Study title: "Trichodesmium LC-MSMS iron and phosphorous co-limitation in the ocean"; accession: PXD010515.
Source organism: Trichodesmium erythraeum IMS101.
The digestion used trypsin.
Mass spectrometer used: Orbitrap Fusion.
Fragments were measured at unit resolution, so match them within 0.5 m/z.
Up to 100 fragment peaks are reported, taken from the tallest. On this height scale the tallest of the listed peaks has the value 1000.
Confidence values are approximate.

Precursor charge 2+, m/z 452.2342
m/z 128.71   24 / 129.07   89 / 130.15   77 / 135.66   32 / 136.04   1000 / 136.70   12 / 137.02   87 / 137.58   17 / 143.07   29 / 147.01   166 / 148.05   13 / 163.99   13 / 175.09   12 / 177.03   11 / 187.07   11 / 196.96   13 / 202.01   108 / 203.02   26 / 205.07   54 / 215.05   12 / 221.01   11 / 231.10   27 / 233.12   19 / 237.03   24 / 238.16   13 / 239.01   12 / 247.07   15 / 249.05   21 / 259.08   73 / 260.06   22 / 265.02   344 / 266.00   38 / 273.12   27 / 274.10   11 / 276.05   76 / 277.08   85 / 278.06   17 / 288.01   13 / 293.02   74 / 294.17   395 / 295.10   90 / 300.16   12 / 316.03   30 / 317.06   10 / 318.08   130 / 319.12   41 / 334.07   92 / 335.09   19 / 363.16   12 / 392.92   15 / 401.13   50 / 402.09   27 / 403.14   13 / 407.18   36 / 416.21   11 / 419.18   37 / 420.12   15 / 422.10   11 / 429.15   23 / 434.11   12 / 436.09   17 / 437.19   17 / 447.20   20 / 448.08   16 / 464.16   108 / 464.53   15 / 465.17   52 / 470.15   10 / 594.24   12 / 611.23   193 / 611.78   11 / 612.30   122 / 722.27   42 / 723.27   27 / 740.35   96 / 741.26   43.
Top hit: YEFGIFK
Probability: 99%
Modifications: none | Formula: C46H62N8O11 | Error: +0.0 ppm | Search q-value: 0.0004 | Protein match: Alpha-1,4 glucan phosphorylase (Tery_0218, Q119W7) | Residues: 164-170 | Precursor neutral mass: 902.454 Da | Order not fixed by the main ion series: none
Identified fragments:
mz,ion
147.01,y1
294.17,y2
407.18,y3
464.16,y4
611.23,y5
740.35,y6
293.02,b2
129.07,y1-H2O
277.08,y2-NH3
722.27,y6-H2O
265.02,a2
741.26,y6 iso1